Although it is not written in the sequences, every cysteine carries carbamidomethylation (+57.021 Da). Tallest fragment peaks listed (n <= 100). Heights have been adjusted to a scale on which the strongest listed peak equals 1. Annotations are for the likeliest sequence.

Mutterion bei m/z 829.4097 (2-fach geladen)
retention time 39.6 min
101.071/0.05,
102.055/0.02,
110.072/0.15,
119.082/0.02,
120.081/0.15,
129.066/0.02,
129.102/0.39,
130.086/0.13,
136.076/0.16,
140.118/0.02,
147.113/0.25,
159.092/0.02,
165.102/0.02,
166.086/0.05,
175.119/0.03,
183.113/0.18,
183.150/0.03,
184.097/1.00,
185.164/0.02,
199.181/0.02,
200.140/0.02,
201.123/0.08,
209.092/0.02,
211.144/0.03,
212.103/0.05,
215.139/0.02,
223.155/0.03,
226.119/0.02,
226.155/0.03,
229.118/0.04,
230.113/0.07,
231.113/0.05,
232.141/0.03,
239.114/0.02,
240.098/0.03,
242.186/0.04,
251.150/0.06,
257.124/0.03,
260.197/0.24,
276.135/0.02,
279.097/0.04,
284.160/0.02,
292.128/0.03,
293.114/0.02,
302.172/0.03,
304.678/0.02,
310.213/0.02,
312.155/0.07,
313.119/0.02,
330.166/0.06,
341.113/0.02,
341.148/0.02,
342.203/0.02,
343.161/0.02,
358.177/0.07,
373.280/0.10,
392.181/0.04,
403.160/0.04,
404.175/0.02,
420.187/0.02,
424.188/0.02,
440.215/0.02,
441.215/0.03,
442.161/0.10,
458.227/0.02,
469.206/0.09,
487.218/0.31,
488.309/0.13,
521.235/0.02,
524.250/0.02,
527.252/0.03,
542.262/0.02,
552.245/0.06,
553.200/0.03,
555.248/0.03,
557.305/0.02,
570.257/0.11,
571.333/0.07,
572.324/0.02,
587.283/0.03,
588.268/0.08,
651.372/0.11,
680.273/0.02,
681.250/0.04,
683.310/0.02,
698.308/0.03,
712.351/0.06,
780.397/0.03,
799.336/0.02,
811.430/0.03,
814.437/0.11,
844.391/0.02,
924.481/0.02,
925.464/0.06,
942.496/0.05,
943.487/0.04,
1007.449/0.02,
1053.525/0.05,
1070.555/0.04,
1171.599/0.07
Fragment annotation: immonium Q (101.07), immonium F (120.08), y1-H2O (129.10), y1-NH3 (130.09), immonium Y (136.08), y1 (147.11), a2 (231.11), y2-H2O (242.19), y2 (260.20), int DIL (342.20), y3 (373.28), int YDI (392.18), int QQY (420.19), int K[+100.0160]TQ-H2O (440.22), int YYD (442.16), int K[+100.0160]TQ (458.23), b3-H2O (469.21), b3 (487.22), y4 (488.31), int TQQY (521.24), int YYDI (555.25), b4-H2O (570.26), b4 (588.27), y5 (651.37), y6 (814.44), b6 (844.39), y7-H2O (924.48), y7-NH3 (925.46), y7 (942.50), b7 (1007.45), y8-NH3 (1053.53), y8 (1070.56), y9 (1171.60)
Top candidate: [-17.0265]-QFK[+100.0160]TQQYYDILK
Chance of being right: 0.99
Mods: cyclisation to pyroglutamate on the N-terminus and succinylation on K3 | Chemical formula: C78H112N16O24 | Mass error: +0.8 ppm | Share of listed intensity explained: 48% | Cleavages seen: 9 of 11 | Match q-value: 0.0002 | Source protein: Medium-chain acyl-CoA ligase ACSF2, mitochondrial (Acsf2, Q8VCW8) | Protein's organism: Mus musculus | Residues the ladder does not order: Q1-K3

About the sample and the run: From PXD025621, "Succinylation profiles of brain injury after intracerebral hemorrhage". Sample organism: Mus musculus. The study asks how lysine succinylation of brain proteins changes after intracerebral hemorrhage in mice. Hemorrhage was induced by collagenase injection into the left striatum, with saline-injected sham controls. Brain tissue was taken 3 days later for label-free quantitative succinylproteomics, with three biological replicates per group. Conditions of this sample: strain: C57BL/6; material: brain tissue; treatment: sham (saline injection); time: 3 days after surgery; extract: succinyllysine-enriched peptides. Proteins were subjected to digestion with trypsin. Fragmentation was carried out by HCD, with Q Exactive HF as the instrument.